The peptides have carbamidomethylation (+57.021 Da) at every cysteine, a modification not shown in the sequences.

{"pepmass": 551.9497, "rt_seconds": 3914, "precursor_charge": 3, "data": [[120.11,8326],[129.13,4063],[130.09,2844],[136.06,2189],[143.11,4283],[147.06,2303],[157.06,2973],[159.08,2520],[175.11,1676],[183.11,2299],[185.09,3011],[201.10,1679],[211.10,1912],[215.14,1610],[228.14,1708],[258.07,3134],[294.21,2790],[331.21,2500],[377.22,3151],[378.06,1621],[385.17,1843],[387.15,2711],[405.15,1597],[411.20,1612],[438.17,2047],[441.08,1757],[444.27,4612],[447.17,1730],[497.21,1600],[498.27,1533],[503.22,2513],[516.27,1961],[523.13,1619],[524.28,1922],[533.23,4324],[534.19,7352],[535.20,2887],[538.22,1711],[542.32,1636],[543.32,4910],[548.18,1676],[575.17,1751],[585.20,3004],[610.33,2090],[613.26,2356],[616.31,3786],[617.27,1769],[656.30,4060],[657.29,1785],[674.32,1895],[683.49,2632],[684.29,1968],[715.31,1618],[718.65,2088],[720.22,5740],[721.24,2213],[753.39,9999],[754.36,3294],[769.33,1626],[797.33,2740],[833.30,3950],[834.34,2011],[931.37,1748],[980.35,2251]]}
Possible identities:
* M(ox)TVVQVFLGDTHYK (0.99)
PTMs: oxidation on M1
Molecular formula: C75H116N18O22S
Calculated mass: 1652.8232 Da
Mass error: +2.4 ppm
Matched intensity: 28%
Cleavages seen: 7 of 13
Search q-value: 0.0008
Residues the ladder does not order: T2-Q5, G9-D10, T11-Y13
Ions assigned:
| m/z | ion |
|---|---|
| 120.11 | imm. F |
| 129.13 | y1-H2O |
| 136.06 | imm. Y |
| 147.06 | y1 |
| 411.20 | b7^2 |
| 447.17 | y3 or b4 |
| 503.22 | y13^3 |
| 548.18 | y4 |
| 575.17 | b5 |
| 656.30 | b6-H2O |
| 657.29 | b6-H2O iso1 |
| 674.32 | b6 |
| 720.22 | y6 |
| 721.24 | y6 iso1 |
| 833.30 | y7 |
| 834.34 | y7 iso1 |
| 980.35 | y8 |

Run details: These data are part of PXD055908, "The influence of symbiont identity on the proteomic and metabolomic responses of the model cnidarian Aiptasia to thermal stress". This one is from Exaiptasia diaphana. Conditions of this sample: material: host tissue fraction (symbionts removed). Proteins were digested with trypsin. Mass spectrometer Orbitrap Fusion Lumos, fragmentation HCD. Fragment tolerance: 0.5 m/z.